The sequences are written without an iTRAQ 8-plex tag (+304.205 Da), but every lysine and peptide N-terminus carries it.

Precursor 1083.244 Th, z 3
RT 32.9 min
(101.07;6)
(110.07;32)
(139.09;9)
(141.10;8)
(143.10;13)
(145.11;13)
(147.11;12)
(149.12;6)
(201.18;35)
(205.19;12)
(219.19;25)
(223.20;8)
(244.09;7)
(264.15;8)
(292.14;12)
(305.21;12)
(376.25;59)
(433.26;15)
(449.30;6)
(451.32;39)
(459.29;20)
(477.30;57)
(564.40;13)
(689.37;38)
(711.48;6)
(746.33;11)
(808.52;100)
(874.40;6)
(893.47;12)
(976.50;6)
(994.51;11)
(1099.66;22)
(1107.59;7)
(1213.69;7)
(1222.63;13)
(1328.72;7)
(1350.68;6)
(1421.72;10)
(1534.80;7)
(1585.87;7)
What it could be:
1. ATPN[+0.9840]GFTLDQAIQTGVDNPGHPFIK - 98%
Mods: deamidation on N4
Molecular formula: C132[13C]14H227N37[15N]2O44
Intensity explained: 73%
Bonds covered: 17 of 24
Source protein: Creatine kinase U-type, mitochondrial (A0A3Q1FIJ3)
Location: 78-102
Species: Acanthochromis polyacanthus
Peak annotations: 808.52 (y4); 376.25 (b1); 477.30 (b2); 451.32 (y1); 689.37 (b4); 110.07 (imm. H); 1099.66 (y7); 459.29 (b2-H2O); 564.40 (y2); 1222.63 (b9); 893.47 (b6); 292.14 (int. PGH); 305.21 (cleaved tag); 994.51 (b7); 1421.72 (b11); 244.09 (int. DQ); 1534.80 (b12); 1213.69 (y8); 1107.59 (b8); 1585.87 (y12); 1328.72 (y9); 449.30 (a2); 976.50 (b7-H2O); 101.07 (imm. Q); 1350.68 (b10)

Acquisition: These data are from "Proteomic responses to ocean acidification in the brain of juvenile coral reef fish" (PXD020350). Sample from Acanthochromis polyacanthus. Sample conditions: material: whole brain; time: juvenile, 5 weeks old; extract: protein, tryptic peptides, SCX fractionated; mixed channels: control and elevated CO2 (short-term, long-term, inter-generational) for sensitive and tolerant parental phenotypes. Proteins were cut into peptides with trypsin. These spectra were measured on Q Exactive HF.